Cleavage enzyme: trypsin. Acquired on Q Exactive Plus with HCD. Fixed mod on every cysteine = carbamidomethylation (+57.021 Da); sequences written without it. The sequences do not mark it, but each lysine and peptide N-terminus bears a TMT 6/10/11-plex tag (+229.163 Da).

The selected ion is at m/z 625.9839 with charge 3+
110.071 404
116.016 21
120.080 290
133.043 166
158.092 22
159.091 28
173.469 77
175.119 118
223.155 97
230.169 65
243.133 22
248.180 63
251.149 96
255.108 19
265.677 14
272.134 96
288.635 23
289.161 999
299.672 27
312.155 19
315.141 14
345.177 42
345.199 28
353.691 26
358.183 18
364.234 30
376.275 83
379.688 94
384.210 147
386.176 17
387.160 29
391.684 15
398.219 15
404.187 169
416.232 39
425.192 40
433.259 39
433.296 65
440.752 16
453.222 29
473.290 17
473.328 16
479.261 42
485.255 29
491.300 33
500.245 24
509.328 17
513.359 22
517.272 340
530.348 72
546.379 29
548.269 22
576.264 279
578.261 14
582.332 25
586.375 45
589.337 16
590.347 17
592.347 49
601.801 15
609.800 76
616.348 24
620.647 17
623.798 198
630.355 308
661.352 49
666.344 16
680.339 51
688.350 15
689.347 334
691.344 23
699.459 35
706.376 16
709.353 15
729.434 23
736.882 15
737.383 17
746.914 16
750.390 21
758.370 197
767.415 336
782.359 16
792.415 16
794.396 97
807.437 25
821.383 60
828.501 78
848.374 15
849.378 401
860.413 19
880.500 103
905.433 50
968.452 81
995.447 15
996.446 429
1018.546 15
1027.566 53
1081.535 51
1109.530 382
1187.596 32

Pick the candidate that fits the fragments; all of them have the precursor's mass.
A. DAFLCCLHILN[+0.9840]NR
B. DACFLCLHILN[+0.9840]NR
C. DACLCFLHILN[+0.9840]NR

The answer is DACLCFLHILN[+0.9840]NR, option C.

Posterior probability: 99%
What each peak is:
* 175.119 = y_1
* 289.161 = y_2
* 404.187 = y_3
* 517.272 = y_4
* 630.355 = y_5
* 767.415 = y_6
* 384.210 = y_6++
* 880.500 = y_7
* 440.752 = y_7++
* 1027.566 = y_8
* 1187.596 = y_9
* 345.199 = b_1
* 416.232 = b_2
* 576.264 = b_3
* 689.347 = b_4
* 849.378 = b_5
* 996.446 = b_6
* 1109.530 = b_7
* 623.798 = b_8++
* 680.339 = b_9++
* 736.882 = b_10++
* 794.396 = b_11++
* 158.092 = y_1-NH3
* 272.134 = y_2-NH3
* 386.176 = y_3-H2O
* 387.160 = y_3-NH3
* 500.245 = y_4-NH3
* 750.390 = y_6-NH3
* 398.219 = b_2-H2O
* 548.269 = a_3
* 661.352 = a_4
* 821.383 = a_5
* 968.452 = a_6
* 1081.535 = a_7
* 223.155 = internal LH-CO
* 251.149 = internal LH
* 364.234 = internal LHI
* 479.261 = internal HILN[+0.9840]
* 110.071 = imm. H
* 120.080 = imm. F
* 133.043 = imm. C(cam)
* 230.169 = tag ion
* 737.383 = b_10++ iso1